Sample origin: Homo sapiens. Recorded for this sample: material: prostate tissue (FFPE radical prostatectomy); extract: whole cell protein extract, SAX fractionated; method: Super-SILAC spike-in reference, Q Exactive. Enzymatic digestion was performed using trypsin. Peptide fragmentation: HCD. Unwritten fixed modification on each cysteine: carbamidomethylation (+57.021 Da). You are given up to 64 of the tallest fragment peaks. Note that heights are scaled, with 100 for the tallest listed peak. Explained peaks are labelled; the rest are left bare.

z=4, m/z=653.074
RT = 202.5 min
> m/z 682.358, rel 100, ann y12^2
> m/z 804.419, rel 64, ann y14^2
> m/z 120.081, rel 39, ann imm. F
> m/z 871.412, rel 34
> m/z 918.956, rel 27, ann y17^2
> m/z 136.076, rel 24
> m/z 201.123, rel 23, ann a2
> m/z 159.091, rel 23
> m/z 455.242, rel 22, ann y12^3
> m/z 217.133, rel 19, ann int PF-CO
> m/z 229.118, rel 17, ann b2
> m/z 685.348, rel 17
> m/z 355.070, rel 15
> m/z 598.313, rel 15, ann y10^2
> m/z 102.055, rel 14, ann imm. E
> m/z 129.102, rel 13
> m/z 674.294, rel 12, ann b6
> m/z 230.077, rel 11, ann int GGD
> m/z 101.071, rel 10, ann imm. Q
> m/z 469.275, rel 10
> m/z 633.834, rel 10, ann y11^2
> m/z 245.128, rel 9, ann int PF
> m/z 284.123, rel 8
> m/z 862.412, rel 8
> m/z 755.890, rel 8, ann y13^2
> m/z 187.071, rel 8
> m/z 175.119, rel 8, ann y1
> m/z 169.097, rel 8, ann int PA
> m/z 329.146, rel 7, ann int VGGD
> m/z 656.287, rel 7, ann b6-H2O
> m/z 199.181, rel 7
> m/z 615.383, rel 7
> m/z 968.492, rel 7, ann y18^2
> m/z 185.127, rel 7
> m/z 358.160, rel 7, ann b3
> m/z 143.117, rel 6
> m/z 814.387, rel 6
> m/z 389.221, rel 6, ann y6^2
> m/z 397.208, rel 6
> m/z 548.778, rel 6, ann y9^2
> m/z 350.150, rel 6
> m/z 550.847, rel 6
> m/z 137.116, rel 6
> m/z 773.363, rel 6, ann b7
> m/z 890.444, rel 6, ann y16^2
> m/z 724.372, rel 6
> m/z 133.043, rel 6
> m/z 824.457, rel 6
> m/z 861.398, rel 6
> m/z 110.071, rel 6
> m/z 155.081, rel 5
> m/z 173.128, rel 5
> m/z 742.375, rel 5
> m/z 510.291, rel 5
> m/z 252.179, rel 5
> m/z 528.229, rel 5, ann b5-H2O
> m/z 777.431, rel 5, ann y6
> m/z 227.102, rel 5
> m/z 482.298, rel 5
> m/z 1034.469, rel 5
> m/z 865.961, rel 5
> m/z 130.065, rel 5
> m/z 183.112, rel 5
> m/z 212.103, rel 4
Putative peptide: VEESTQVGGDPFPAVFGDFLGRER (confidence 0.99)
Molecular formula: C116H173N31O38 | Species: Homo sapiens | Observed mass: 2608.267 Da